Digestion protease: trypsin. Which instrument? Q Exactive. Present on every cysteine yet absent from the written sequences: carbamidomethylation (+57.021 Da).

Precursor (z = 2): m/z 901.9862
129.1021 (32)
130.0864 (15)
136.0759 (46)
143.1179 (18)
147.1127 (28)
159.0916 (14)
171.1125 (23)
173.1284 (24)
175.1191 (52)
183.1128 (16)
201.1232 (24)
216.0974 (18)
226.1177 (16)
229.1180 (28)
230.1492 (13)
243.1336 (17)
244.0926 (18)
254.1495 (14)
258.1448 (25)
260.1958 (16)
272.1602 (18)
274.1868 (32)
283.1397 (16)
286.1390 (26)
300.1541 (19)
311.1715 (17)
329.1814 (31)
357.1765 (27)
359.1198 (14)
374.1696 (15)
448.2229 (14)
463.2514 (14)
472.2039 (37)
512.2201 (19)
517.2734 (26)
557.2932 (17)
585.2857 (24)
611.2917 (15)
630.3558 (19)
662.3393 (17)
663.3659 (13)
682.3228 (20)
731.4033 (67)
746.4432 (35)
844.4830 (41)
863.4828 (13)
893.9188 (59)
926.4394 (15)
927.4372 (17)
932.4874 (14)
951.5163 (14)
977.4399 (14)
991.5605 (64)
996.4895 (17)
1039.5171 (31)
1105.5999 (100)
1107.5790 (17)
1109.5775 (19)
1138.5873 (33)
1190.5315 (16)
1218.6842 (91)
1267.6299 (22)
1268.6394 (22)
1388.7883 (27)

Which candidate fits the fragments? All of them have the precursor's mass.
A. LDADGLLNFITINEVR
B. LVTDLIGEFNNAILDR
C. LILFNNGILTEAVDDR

LDADGLLNFITINEVR, choice A. The matched b and y ions number 14 for A, 1 for B and 1 for C.

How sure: confident
Annotated peaks:
mz,ion
1105.5999,y9
1218.6842,y10
731.4033,y6
991.5605,y8
175.1191,y1
844.4830,y7
472.2039,b5
274.1868,y2
329.1814,internal TIN
229.1180,b2
357.1765,internal INE
1388.7883,y12
517.2734,y4
286.1390,internal DGL
585.2857,b6
201.1232,a2
171.1125,internal GL
630.3558,y5
300.1541,b3
143.1179,internal GL-CO
244.0926,internal NE
216.0974,internal NE-CO
272.1602,a3
557.2932,a6
311.1715,internal TIN-H2O
359.1198,internal DADG